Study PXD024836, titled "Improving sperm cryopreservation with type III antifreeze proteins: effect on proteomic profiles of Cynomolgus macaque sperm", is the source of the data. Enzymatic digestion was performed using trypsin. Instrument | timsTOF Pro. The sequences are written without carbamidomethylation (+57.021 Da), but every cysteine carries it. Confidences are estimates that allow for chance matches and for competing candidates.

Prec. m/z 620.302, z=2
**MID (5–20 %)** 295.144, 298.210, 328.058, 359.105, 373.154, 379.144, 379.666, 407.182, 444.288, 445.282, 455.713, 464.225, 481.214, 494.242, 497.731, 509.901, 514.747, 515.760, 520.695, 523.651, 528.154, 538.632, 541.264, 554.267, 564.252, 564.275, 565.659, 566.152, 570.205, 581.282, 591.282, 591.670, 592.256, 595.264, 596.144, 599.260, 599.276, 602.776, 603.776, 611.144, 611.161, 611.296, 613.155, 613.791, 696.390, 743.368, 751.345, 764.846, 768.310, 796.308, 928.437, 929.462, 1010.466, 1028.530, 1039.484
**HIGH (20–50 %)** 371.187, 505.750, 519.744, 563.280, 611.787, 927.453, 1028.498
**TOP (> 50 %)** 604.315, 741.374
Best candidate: NPTWHCIVGR
Match confidence: 99%
Formula: C54H82N18O14S
Monoisotopic mass: 1238.5979 Da
Share of listed intensity explained: 55%
Cleavages seen: 6 of 9
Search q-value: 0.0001
Neutral mass: 1238.589 Da
Interpreted peaks: y4 444.288, y5 604.315, y6 741.374, y6++ 371.187, y7 927.453, y7++ 464.225, y8 1028.498, y8++ 514.747, y9++ 563.280, b6 796.308, y7-NH3++ 455.713, y8-H2O++ 505.750, y9-H2O++ 554.267, b4-H2O 481.214, a6 768.310, precursor-H2O++ 611.296, precursor-NH3++ 611.787